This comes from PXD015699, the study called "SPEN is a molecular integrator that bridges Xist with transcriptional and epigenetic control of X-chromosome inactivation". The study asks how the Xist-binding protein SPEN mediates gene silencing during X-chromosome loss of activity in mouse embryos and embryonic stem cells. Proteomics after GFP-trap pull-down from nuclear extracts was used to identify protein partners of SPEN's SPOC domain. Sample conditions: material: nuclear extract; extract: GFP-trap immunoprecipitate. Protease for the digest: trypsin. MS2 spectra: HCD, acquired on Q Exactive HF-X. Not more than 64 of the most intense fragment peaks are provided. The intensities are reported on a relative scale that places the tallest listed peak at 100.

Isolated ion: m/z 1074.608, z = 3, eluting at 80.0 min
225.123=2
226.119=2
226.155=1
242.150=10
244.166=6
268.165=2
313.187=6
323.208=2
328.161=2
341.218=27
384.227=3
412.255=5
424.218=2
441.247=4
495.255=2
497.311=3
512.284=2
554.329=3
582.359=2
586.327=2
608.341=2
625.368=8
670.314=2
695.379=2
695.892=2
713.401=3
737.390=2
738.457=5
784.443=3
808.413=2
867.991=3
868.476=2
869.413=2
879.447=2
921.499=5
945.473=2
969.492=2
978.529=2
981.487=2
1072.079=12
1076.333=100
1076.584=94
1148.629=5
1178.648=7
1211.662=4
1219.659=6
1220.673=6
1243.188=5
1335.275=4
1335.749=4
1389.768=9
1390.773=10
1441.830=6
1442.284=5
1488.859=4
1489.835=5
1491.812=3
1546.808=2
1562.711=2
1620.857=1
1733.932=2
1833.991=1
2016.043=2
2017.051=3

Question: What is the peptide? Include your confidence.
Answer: IQAQLALKPGLIGNANMVGLANLHAMGIAPPK
ID confidence: near certain, 99%

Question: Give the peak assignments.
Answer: 225.12 b2-NH3+, 226.16 y2-H2O+, 242.15 b2+, 244.17 y2+, 268.17 PGL internal, 313.19 b3+, 323.21 y3-H2O+, 328.16 QAQ internal, 341.22 y3+, 384.23 AQLA internal, 412.26 y4+, 424.22 b4-NH3+, 441.25 b4+, 554.33 b5+, 582.36 y6+, 608.34 b6-NH3+, 625.37 b6+, 695.38 y14++, 713.40 y7+, 738.46 b7+, 784.44 y8+, 921.50 y9+, 1148.63 y11+, 1178.65 y24++, 1219.66 y12+, 1389.77 y14+, 1390.77 y14+ isotope, 1488.86 y15+, 1489.84 b30++, 1733.93 y17+

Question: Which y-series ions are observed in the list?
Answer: y2, y3, y4, y6, y7, y8, y9, y11, y12, y14, y15, y17 and y24.